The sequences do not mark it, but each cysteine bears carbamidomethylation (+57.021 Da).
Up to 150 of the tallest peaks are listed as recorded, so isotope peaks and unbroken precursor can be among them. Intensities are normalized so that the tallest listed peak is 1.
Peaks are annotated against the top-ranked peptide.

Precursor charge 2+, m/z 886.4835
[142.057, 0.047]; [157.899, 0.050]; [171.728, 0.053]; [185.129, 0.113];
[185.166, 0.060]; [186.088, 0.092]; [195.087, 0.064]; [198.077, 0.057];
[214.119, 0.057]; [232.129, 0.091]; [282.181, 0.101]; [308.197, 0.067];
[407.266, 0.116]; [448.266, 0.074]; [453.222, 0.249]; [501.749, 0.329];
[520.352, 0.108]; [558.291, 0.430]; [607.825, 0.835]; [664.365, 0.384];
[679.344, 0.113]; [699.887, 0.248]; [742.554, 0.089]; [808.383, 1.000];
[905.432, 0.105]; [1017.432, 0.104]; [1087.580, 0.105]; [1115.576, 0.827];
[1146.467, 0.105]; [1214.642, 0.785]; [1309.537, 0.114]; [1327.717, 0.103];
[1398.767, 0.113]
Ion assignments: 232.129: y2 +NV, 195.087: b2 +HG, 679.344: b6, 808.383: b7 +E, 905.432: b8 +P, 453.222: b8++, 501.749: b9++ +P, 1115.576: b10 +L, 558.291: b10++, 1214.642: b11 +V, 607.825: b11++, 1327.717: b12 +L, 664.365: b12++, 1398.767: b13 +A, 699.887: b13++, 214.119: y2-H2O, 1087.580: a10, 185.129: internal-LA, 186.088: internal-AN, 308.197: internal-PPL, 407.266: internal-PPLV, 520.352: internal-PPLVL
Proposed sequence: HGLELEEPPLVLAAANV
Reliability: confident, 99%
Modified residues: none | Chemical formula: C80H130N20O25 | Precursor error: +0.5 ppm | Cleavages seen: 10 of 16 | Protein match: Proteasome subunit beta type-9 (Psmb9, P28076) | Location: 86-102 | Measured neutral mass: 1770.952 Da

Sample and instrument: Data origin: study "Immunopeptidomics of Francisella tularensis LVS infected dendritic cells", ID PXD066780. Protease treatment was omitted before the peptides were measured. Mass spectrometer used: Q Exactive.